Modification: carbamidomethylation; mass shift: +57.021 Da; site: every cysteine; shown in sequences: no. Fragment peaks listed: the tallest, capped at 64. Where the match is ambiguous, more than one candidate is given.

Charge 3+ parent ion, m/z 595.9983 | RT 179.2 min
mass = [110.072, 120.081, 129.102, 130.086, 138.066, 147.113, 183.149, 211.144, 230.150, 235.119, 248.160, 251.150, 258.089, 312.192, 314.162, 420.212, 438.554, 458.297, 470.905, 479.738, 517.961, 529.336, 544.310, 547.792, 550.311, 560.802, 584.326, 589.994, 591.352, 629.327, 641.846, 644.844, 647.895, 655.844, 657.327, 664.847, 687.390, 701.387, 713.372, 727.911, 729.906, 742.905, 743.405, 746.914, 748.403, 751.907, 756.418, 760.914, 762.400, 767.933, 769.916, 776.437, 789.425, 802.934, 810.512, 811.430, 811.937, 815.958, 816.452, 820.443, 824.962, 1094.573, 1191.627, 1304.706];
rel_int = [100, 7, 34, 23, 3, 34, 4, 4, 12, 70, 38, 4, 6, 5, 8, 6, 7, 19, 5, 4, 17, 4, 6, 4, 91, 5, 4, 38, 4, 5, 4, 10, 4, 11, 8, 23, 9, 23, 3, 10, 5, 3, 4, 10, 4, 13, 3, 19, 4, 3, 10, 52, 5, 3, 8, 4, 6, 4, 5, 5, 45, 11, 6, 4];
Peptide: HPPCLSQRPLAAPLTK
P(correct): 99%
Elemental formula: C79H132N24O21S; Precursor error: +0.6 ppm; Bond coverage: 11 of 15; Observed mass: 1784.973 Da
Annotation: 110.072 H immonium | 550.311 y15³⁺ | 235.119 b2 | 776.437 y14²⁺ | 824.962 y15²⁺ | 248.160 y2 | 589.994 precursor-H2O³⁺ | 129.102 y1-H2O | 147.113 y1 | 130.086 y1-NH3 | 664.847 b12²⁺ | 760.914 b14-H2O²⁺ | 458.297 y4 | 517.961 y14³⁺ | 230.150 y2-H2O | 655.844 b12-H2O²⁺ | 727.911 y13²⁺ | 769.916 b14²⁺ | 314.162 b3-H2O | 810.512 y8 | 811.937 b15-H2O²⁺+i | 258.089 internal PC | 629.327 b11²⁺ | 816.452 y15-NH3²⁺ | 820.443 b15²⁺ | 312.192 internal PLT | 183.149 internal PL-CO | 647.895 y12²⁺ | 211.144 internal PL | 811.430 b15-H2O²⁺ | 479.738 b8-H2O²⁺ | 529.336 y5 | 815.958 y15-H2O²⁺ | 591.352 y11²⁺ | 713.372 b13²⁺

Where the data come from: Origin (species): Homo sapiens. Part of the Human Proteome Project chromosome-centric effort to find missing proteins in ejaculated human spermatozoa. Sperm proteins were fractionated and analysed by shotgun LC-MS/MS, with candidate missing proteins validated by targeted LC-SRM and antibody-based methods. Conditions of this sample: material: ejaculated spermatozoa. The proteins underwent trypsin digestion. MS2 fragmentation method: HCD.